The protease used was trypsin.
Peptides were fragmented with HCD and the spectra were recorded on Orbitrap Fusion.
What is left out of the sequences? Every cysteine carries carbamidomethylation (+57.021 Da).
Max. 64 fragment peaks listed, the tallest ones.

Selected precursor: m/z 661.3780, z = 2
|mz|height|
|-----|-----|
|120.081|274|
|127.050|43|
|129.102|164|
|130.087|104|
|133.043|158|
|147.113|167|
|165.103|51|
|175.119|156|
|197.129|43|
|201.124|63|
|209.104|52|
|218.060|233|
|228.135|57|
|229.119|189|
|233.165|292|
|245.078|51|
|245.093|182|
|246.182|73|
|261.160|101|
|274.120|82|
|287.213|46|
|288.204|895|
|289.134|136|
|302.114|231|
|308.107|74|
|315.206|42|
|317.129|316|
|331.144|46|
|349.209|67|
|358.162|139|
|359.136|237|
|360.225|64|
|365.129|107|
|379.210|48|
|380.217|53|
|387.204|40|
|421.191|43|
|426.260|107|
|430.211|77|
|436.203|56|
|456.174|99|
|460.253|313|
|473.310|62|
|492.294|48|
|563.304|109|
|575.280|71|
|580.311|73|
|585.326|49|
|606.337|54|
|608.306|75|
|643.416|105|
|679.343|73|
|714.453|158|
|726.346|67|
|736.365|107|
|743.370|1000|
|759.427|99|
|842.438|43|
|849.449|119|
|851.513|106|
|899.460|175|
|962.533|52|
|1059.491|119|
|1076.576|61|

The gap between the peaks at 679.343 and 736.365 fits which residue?
They sit 57.022 apart, and that matches glycine (G) (residue mass 57.021).

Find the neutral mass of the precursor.
The m/z less the proton mass (1.00728), all multiplied by 2, is 1320.741 Da.

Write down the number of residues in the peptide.
12 amino acid residues.

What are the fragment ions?
147.113 → y1 +K
246.182 → y2 +V
360.225 → y3 +N
473.310 → y4 +L
643.416 → y6 +GI
714.453 → y7 +A
851.513 → y8 +H
426.260 → y8²⁺
229.119 → b2 +LD
358.162 → b3 +E
608.306 → b5 +LH
679.343 → b6 +A
736.365 → b7 +G
849.449 → b8 +I
962.533 → b9 +L
1076.576 → b10 +N
129.102 → y1-H2O
130.087 → y1-NH3
201.124 → a2
580.311 → a5
379.210 → int. LHAG

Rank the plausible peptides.
LDELHAGILNVK
Assignment confidence: almost certain, 99%
Likely interfering peptide: LFCGVPADGDLR (2+), giving y1 175.119, b2 261.160, y2 288.204, b3 421.191, y4 460.253, y5 575.280, y7 743.370, y8 842.438, y9 899.460, y10 1059.491